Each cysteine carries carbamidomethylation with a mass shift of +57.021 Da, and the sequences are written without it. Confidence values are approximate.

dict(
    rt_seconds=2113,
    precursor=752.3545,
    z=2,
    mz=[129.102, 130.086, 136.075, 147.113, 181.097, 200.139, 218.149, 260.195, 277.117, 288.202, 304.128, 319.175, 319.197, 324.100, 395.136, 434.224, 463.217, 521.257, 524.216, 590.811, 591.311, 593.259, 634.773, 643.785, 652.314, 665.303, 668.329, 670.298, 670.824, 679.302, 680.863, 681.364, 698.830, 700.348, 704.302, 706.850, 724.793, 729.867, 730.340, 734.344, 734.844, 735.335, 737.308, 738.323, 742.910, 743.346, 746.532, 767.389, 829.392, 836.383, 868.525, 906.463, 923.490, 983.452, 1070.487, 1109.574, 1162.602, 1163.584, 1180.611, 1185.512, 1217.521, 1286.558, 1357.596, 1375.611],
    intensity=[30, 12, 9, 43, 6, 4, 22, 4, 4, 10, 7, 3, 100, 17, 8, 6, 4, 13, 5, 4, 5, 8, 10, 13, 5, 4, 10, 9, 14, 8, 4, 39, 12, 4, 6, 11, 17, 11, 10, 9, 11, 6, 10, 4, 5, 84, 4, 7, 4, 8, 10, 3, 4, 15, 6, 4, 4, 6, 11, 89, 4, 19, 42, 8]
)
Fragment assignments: 129.102 y1-H2O | 130.086 y1-NH3 | 136.075 imm Y | 147.113 y1 | 200.139 y2-H2O | 218.149 y2 | 319.197 y3 | 324.100 b2 | 395.136 b3 | 434.224 y4 | 521.257 y5 | 590.811 y10²⁺ | 591.311 y10²⁺ isotope | 593.259 b9²⁺ | 634.773 b10-H2O²⁺ | 643.785 b10²⁺ | 668.329 y6 | 670.298 b11-H2O²⁺ | 670.824 y11²⁺ | 679.302 b11²⁺ | 737.308 b5 | 743.346 precursor-H2O²⁺ | 767.389 y7 | 836.383 b6 | 906.463 y8-NH3 | 923.490 y8 | 983.452 b7 | 1070.487 b8 | 1109.574 y9 | 1162.602 y10-H2O | 1163.584 y10-NH3 | 1180.611 y10 | 1185.512 b9 | 1286.558 b10 | 1357.596 b11
Call: YCAWRVFSDTAK (prob. 99%)
Elemental formula: C68H98N18O19S; Share of listed intensity explained: 74%; Residues whose order the peaks leave open: none

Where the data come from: The sample: run type: standard. Fragmentation method: HCD. These are synthetic peptides, not a digest.